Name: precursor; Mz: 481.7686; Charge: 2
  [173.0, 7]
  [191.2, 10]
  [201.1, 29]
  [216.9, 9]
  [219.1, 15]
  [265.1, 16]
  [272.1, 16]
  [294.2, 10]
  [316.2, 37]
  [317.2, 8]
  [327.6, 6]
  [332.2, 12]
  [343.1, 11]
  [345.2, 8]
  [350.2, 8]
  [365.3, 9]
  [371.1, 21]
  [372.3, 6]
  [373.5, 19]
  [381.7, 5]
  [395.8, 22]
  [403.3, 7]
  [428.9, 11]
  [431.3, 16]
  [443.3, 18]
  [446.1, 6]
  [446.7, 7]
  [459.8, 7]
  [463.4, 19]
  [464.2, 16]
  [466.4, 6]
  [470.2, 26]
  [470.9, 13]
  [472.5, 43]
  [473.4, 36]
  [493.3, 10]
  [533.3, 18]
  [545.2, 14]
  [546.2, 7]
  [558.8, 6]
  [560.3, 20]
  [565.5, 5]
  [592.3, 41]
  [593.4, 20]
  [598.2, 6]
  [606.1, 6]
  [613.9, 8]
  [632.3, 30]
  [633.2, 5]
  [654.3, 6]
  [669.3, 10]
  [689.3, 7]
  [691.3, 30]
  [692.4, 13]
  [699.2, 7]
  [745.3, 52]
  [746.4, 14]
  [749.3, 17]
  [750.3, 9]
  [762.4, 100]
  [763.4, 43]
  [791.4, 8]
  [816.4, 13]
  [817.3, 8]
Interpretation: AEAVVQAFK [99%]
Molecular formula: C44H71N11O13
Precursor mass error: -0.7 ppm
Explained intensity: 52%
Cleavages seen: 7 of 8
Neutral mass: 961.523 Da
Residues the ladder does not order: A1-E2
Fragment ions:
762.4	y7
745.3	y7-NH3
763.4	y7 isotope
472.5	parent-H2O²⁺
592.3	y5
691.3	y6
201.1	b2
470.2	b5
371.1	b4
593.4	y5 isotope
272.1	b3
746.4	y7-NH3 isotope
816.4	b8
692.4	y6 isotope
343.1	a4
294.2	y2
493.3	y4
669.3	b7
365.3	y3
817.3	b8 isotope
173.0	a2
598.2	b6
372.3	b4 isotope
381.7	y7²⁺

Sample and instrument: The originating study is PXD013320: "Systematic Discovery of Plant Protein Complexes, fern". Species sampled: Ceratopteris richardii. Recorded for this sample: run type: fraction series; material: frond extract; extract: native extract, size exclusion chromatography. Digestion: trypsin. Measurements were performed with Orbitrap Fusion as the instrument. Expect fragment mass errors of up to 0.5 m/z.